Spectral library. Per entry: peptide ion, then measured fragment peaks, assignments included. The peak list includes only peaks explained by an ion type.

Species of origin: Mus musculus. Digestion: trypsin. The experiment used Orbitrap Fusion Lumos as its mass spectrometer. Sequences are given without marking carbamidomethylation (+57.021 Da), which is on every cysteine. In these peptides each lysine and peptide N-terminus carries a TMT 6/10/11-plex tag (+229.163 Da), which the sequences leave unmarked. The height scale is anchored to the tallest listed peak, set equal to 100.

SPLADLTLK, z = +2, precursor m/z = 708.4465
230.170 100 tag ion
289.207 35 a_1+
300.153 4 LAD internal
317.202 52 b_1+
376.275 43 y_1+
397.207 15 PLAD internal
489.359 30 y_2+
499.343 15 a_3+
527.337 10 b_3+
570.383 8 a_4+
590.407 25 y_3+
598.375 11 b_4+
611.341 7 PLADLT internal
685.476 5 y_4-H2O+
699.441 12 prec-H2O++
703.491 34 y_4+
713.402 48 b_5+
818.518 16 y_5+
826.487 17 b_6+
889.555 25 y_6+
927.534 20 b_7+
1022.605 4 b_8-H2O+
1040.623 8 b_8+
1081.680 7 y_8-H2O+
1099.691 51 y_8+
Est. probability: 99%

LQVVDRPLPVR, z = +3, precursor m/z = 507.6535
112.087 10 imm R-NH3
158.092 9 y_1-NH3+
175.118 100 y_1+
230.170 57 tag ion
315.259 15 a_1+
343.254 22 b_1+
354.213 24 y_3-NH3+
360.730 11 y_6-NH3++
369.242 49 y_6++
371.240 26 y_3+
484.324 14 y_4+
542.386 14 a_3+
570.381 40 b_3+
581.377 60 y_5+
589.853 13 y_10++
720.452 11 y_6-NH3+
784.476 28 b_5+
835.477 20 y_7-NH3+
934.545 22 y_8-NH3+
940.576 31 b_6+
1033.619 12 y_9-NH3+
1150.715 50 b_8+
Est. probability: 98%

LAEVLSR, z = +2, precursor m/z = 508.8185
112.087 3 imm R-NH3
158.092 17 y_1-NH3+
175.119 56 y_1+
201.087 9 AE internal
201.123 3 LS internal
229.118 3 EV internal
230.170 56 tag ion
245.124 22 y_2-NH3+
262.150 11 y_2+
300.155 7 AEV internal
315.259 19 a_1+
343.254 21 b_1+
358.208 7 y_3-NH3+
375.235 4 y_3+
414.291 18 b_2+
474.303 28 y_4+
499.813 19 prec-H2O++
515.338 10 a_3+
543.333 100 b_3+
585.334 6 y_5-H2O+
603.346 10 y_5+
614.406 18 a_4+
642.402 84 b_4+
674.382 29 y_6+
727.491 5 a_5+
755.484 32 b_5+
Est. probability: 98%

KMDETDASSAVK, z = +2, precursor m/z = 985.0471
230.170 100 tag ion
376.275 57 y_1+
475.343 18 y_2+
546.381 10 y_3+
559.433 12 a_1+
587.428 31 b_1+
633.412 8 y_4+
690.472 3 a_2+
718.469 8 b_2+
720.445 10 y_5+
773.472 3 y_6-H2O+
791.482 31 y_6+
833.494 52 b_3+
906.506 2 y_7+
934.540 5 a_4+
962.536 9 b_4+
976.038 2 prec-H2O++
976.542 12 prec-NH3++
1007.555 3 y_8+
1118.586 3 y_9-H2O+
1136.596 12 y_9+
1178.611 49 b_6+
1249.650 8 b_7+
1251.627 5 y_10+
1308.682 5 a_8+
1336.681 12 b_8+
1382.665 5 y_11+
1395.713 2 a_9+
1405.701 9 b_9-H2O+
1423.714 9 b_9+
1466.751 4 a_10+
1476.741 4 b_10-H2O+
1477.735 4 b_10-NH3+
1494.749 11 b_10+
1565.815 3 a_11+
1593.814 5 b_11+
Est. probability: 99%